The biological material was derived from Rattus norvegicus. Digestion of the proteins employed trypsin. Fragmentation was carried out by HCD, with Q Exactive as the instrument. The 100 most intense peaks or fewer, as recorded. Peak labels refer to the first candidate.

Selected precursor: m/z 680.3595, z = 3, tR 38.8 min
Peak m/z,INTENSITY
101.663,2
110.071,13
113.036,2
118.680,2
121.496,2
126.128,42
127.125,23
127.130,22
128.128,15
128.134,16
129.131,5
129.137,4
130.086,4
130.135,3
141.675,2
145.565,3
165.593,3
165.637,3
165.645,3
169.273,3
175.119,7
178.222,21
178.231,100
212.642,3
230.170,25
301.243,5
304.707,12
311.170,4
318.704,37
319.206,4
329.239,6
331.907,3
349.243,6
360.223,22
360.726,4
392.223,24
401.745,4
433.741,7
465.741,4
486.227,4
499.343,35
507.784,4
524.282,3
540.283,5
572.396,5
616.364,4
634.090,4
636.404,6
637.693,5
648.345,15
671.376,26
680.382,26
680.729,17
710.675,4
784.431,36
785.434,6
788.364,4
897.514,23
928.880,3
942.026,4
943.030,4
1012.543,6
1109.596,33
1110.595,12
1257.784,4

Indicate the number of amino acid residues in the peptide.
The peptide is 16 residues long.

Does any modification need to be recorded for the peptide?
Yes: a TMT 6/10/11-plex tag on the N-terminus, oxidation on M5 and oxidation on M6.

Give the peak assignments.
175.12 [y1 +R], 784.43 [y7], 897.51 [y8 +L], 1012.54 [y9 +D], 1109.60 [y10 +P], 329.24 [b1 +(+229.16)-V], 499.34 [b3 +VA], 636.40 [b4 +H], 318.70 [b4^2], 392.22 [b5^2 +M(+15.99)], 465.74 [b6^2 +M(+15.99)], 301.24 [a1], 311.17 [int(PNV)], 110.07 [immonium H], 230.17 [whole tag], 126.13 [reporter], 127.13 [reporter], 127.13 [reporter], 128.13 [reporter], 128.13 [reporter], 129.13 [reporter], 129.14 [reporter], 130.14 [reporter], 319.21 [b4^2 iso1], 785.43 [y7 iso1], 1110.60 [y10 iso1]

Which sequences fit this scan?
(+229.16)-VVAHM(+15.99)M(+15.99)PDLPNVGLER (prob. 99%)

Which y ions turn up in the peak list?
y1, y7, y8, y9 and y10.